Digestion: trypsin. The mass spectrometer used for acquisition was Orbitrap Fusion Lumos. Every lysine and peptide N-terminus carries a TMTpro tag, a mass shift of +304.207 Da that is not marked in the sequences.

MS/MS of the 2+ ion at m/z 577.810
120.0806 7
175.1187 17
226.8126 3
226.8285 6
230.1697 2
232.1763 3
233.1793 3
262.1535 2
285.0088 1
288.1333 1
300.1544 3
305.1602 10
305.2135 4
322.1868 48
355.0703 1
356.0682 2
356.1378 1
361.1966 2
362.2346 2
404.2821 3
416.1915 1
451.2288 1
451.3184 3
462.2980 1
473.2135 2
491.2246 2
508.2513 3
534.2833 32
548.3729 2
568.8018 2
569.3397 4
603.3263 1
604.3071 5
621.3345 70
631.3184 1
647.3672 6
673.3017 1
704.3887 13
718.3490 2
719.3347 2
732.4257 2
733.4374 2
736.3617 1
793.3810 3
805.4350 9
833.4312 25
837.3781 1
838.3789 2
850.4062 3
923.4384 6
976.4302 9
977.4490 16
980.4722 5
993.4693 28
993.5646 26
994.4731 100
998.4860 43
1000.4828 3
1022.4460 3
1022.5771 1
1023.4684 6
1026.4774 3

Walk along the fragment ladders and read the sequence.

The precursor, m/z 577.810 with charge state 2+, has neutral mass 1153.605 Da.

Beginning at water plus a proton (19.018), read the y ions from the C-terminus:
y1 175.1187: +156.1009 = R
y2 322.1868: +147.0681 = F
y3 451.2288: +129.0420 = E
y4 508.2513: +57.0225 = G
y5 621.3345: +113.0832 = L/I
y6 736.3617: +115.0272 = D
y7 793.3810: +57.0193 = G
Delta (MH+ - last y): 361.23 = G with the terminal +304.21

With a proton (1.007) as the starting point, the b ladder from the N-terminus reads:
b1 362.2346: +361.2273 = G with the terminal +304.21
b3 534.2833: +172.0487 = a gap that could be D + G
b4 647.3672: +113.0839 = L/I
b5 704.3887: +57.0215 = G
b6 833.4312: +129.0425 = E
Difference between MH+ less water and the last b ion: 303.17 = a gap that could be F + R

The match is the peptide GGDLGEFR. Its calculated mass is 1153.605 Da. These steps cannot tell L from I.

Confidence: 99%
Peak assignments: 120.0806: imm F; 175.1187: y1; 300.1544: int. LGE; 305.1602: y2-NH3; 305.2135: whole tag; 322.1868: y2; 362.2346: b1; 451.2288: y3; 491.2246: y4-NH3; 508.2513: y4; 534.2833: b3; 568.8018: prec-H2O^2; 603.3263: y5-H2O; 604.3071: y5-NH3; 621.3345: y5; 647.3672: b4; 704.3887: b5; 718.3490: y6-H2O; 719.3347: y6-NH3; 736.3617: y6; 793.3810: y7; 805.4350: a6; 833.4312: b6